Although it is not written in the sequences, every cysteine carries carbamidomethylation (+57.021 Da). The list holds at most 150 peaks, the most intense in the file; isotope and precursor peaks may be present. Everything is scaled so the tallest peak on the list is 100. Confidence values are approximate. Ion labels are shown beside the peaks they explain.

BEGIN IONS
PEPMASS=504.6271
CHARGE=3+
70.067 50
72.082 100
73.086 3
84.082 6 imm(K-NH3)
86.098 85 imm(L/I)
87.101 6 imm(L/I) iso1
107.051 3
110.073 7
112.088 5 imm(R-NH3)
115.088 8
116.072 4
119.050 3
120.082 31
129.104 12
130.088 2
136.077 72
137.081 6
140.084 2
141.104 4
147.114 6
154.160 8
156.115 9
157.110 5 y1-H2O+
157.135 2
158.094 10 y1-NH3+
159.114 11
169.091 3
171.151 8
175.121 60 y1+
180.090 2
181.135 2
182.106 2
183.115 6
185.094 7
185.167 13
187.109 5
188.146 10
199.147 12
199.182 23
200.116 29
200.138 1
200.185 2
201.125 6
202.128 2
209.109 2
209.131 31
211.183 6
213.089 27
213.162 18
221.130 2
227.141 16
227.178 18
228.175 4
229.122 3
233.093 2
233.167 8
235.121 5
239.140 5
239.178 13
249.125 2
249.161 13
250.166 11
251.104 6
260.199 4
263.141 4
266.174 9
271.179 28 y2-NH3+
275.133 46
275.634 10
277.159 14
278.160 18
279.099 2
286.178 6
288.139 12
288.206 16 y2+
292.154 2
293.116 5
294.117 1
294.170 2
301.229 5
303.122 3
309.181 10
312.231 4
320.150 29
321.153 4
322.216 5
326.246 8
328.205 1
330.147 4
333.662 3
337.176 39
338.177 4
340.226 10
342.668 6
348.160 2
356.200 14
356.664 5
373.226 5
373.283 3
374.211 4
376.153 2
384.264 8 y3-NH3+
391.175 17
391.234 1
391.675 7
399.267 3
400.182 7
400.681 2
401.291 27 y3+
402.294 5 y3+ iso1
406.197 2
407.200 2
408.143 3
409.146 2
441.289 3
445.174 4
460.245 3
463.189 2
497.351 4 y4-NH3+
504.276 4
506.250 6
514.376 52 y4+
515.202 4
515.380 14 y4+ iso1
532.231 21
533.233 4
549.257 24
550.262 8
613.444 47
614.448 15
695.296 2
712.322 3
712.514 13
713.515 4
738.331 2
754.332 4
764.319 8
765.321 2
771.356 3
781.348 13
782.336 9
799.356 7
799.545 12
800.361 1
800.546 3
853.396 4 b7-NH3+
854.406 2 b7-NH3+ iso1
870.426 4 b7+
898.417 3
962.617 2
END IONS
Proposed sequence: (ac)-INKN(deam)IDEKLLLR
Est. probability: 50%
Not ruled out: (ac)-IN(deam)KNIDEKLLLR, probability 35%
Localization is not certain.

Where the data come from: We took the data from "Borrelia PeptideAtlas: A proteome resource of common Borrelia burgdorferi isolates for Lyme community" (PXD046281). Sample source (organism): Borreliella burgdorferi. Recorded for this sample: strain: B31; time: stationary phase; method: Q Exactive.